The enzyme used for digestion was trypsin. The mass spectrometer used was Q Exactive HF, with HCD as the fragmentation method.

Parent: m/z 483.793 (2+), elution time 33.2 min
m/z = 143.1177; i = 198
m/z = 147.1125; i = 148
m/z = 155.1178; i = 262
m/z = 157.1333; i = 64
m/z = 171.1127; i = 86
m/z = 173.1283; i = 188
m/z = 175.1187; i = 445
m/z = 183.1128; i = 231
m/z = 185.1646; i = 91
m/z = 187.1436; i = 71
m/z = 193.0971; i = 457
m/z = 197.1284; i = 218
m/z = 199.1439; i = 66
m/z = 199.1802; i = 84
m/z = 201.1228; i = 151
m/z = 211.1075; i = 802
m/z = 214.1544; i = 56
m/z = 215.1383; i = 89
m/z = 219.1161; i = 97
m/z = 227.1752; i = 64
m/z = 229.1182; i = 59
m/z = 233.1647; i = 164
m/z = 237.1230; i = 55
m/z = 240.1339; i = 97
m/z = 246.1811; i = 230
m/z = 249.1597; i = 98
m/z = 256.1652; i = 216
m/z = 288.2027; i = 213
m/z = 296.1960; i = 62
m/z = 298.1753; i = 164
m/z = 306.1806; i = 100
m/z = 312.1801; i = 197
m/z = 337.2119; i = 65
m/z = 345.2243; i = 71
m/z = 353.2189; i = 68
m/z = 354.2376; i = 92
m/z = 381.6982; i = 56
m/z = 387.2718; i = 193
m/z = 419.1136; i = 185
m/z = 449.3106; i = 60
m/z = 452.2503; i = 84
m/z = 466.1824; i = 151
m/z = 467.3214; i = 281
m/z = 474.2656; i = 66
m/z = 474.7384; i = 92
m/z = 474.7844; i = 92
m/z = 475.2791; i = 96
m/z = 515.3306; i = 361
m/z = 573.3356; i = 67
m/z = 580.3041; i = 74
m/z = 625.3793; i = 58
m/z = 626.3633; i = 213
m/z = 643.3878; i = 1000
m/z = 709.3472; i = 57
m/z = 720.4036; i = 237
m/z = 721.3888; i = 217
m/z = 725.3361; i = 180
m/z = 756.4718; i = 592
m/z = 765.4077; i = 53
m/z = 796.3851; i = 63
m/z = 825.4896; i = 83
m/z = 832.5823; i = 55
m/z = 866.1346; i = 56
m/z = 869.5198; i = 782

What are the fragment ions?
175.1187 -> y1 +R; 387.2718 -> y3 +LV; 515.3306 -> y4 +Q; 643.3878 -> y5 +Q; 756.4718 -> y6 +L; 211.1075 -> b2 +(-17.03)-QV; 452.2503 -> b4 +LQ; 580.3041 -> b5 +Q; 626.3633 -> y5-NH3; 193.0971 -> b2-H2O; 306.1806 -> b3-H2O; 183.1128 -> a2; 296.1960 -> a3; 474.7844 -> precursor-H2O++; 475.2791 -> precursor-NH3++

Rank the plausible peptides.
(-17.03)-QVLQQLVR (98%)

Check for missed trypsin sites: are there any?
Zero missed sites.

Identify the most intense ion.
The ion y5 gives the peak at m/z 643.3878; it corresponds to the last 5 residues (QQLVR), charge 1+.